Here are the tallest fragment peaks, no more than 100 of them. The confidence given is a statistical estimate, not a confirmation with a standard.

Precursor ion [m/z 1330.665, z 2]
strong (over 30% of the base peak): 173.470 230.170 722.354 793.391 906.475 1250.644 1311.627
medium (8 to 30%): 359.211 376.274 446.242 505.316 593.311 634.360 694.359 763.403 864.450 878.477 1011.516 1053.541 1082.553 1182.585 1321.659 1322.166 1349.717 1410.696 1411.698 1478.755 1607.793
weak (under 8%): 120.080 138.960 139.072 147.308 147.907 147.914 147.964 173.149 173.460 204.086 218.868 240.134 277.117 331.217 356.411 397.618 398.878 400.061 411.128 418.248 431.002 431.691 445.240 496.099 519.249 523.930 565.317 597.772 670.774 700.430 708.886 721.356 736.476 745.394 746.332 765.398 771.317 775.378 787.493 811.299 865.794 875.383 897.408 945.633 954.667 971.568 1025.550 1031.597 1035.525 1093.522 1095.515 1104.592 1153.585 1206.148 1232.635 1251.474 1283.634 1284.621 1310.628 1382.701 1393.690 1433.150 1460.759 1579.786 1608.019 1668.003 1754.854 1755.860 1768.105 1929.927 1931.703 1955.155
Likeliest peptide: (tmt)-ESFEALFEEVPAAFTEEEK(tmt) - firm, 99%
Modified residues: a TMT 6/10/11-plex tag on the N-terminus and a TMT 6/10/11-plex tag on K19; Theoretical neutral mass: 2659.3311 Da; Explained intensity: 82%; Protein's organism: Chaetomium thermophilum; Stretches of unproven order: none
Fragment assignments:
- 376.274: y1
- 505.316: y2
- 634.360: y3
- 763.403: y4
- 864.450: y5
- 1011.516: y6
- 1082.553: y7
- 1153.585: y8
- 1250.644: y9
- 1349.717: y10
- 1478.755: y11
- 1607.793: y12
- 1754.854: y13
- 359.211: b1
- 446.242: b2
- 593.311: b3
- 722.354: b4
- 793.391: b5
- 906.475: b6
- 1053.541: b7
- 1182.585: b8
- 1311.627: b9
- 1410.696: b10
- 745.394: y4-18
- 1232.635: y9-18
- 775.378: b5-18
- 1035.525: b7-18
- 331.217: a1
- 418.248: a2
- 565.317: a3
- 694.359: a4
- 765.398: a5
- 878.477: a6
- 1025.550: a7
- 1283.634: a9
- 1382.701: a10
- 1321.659: precursor-18^2
- 1322.166: precursor-17^2
- 240.134: PAA internal
- 277.117: FE internal
- 120.080: F immonium
- 230.170: whole tag
- 1411.698: b10 13C
- 1755.860: y13 13C

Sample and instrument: Organism(s): Thermochaetoides thermophila. Recorded for this sample: strain: CGMCC 3.17990; material: mycelium; medium: CCM medium; time: 3 days growth; temperature: 30, 50 and 55 °C mixed in one TMT set; fraction: 5. Proteins were digested with trypsin. The instrument in this experiment was Q Exactive Plus; ions were fragmented by HCD.